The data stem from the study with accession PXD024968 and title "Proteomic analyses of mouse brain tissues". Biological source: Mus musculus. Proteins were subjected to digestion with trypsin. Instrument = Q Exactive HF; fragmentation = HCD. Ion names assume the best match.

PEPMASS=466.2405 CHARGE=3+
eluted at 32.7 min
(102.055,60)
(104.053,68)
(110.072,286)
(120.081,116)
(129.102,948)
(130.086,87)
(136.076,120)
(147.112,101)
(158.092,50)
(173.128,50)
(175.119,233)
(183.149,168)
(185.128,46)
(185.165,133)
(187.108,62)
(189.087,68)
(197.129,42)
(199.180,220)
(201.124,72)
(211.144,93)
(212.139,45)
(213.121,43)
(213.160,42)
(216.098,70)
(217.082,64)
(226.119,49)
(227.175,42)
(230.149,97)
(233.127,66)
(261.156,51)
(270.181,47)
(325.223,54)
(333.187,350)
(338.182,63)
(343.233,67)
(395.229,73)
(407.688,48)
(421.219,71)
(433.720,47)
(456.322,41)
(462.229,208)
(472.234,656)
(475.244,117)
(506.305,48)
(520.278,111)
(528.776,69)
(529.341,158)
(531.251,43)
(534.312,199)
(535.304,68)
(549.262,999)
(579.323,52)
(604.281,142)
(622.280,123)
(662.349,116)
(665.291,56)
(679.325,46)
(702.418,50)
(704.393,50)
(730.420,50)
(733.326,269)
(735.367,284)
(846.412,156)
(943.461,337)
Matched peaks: 549.262 is y5, 333.187 is y3, 735.367 is b6, 175.119 is y1, 462.229 is y4, 622.280 is b5, 136.076 is imm Y, 662.349 is y6, 520.278 is int(KYDL), 216.098 is b2, 102.055 is imm E, 158.092 is y1-NH3, 531.251 is y5-H2O
Leading candidate: SQKYDLLSEGTR, probability 99%
PTMs: none
Elemental formula: C59H97N17O22
Calculated monoisotopic mass: 1395.6994 Da
Bond coverage: 7 of 11
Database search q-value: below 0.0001
From protein: Obscurin (Obscn, A2AAJ9)
Location: 3301-3312
Organism: Mus musculus